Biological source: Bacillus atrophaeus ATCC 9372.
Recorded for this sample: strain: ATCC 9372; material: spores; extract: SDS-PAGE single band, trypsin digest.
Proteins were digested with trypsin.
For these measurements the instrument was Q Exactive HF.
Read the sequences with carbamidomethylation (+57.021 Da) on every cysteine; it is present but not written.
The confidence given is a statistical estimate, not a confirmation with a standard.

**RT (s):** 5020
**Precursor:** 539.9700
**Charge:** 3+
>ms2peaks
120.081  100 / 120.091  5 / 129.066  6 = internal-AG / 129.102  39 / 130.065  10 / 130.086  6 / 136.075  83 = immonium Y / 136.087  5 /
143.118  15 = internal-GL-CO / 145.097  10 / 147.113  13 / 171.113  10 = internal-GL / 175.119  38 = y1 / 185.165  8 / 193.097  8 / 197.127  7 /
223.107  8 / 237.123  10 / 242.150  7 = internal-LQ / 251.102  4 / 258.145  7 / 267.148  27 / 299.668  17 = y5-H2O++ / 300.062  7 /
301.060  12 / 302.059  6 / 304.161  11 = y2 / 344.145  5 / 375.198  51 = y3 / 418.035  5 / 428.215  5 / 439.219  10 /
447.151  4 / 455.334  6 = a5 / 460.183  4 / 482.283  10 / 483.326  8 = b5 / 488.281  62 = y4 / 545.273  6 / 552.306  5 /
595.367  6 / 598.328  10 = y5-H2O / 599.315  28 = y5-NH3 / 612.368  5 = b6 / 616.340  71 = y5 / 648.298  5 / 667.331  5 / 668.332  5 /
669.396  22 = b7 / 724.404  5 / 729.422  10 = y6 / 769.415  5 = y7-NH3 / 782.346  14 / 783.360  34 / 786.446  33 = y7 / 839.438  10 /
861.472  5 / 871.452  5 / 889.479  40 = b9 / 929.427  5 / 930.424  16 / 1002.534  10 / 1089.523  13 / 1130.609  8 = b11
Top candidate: KIAGLEGYGLQIAER, probability 99%
Formula: C72H120N20O22
Matched intensity: 53%
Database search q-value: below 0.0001
Precursor neutral mass: 1616.888 Da
Residues whose order the peaks leave open: K1-L5